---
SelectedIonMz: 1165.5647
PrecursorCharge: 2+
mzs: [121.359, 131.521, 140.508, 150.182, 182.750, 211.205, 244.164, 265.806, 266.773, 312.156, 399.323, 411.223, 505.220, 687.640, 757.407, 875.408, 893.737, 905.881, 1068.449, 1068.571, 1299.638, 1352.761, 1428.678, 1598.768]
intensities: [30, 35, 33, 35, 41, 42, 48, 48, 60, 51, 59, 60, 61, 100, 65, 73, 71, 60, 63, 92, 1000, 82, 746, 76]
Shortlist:
1. LESVDTSAVEPEVVAAESGSEPK: 0.60
Fragment annotation:
y2: 244.164
y9: 875.408
y13: 1299.638
y14: 1428.678
y16: 1598.768
b3-18: 312.156
b4-18: 411.223

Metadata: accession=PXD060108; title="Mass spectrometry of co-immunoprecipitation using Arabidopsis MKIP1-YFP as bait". The sample was obtained from Arabidopsis thaliana. Sample conditions: strain: Col-0; extract: anti-YFP co-immunoprecipitate. Digestion protease: trypsin. Run on Q Exactive. Fragments with a clear isotope pattern were recalculated as singly charged ions.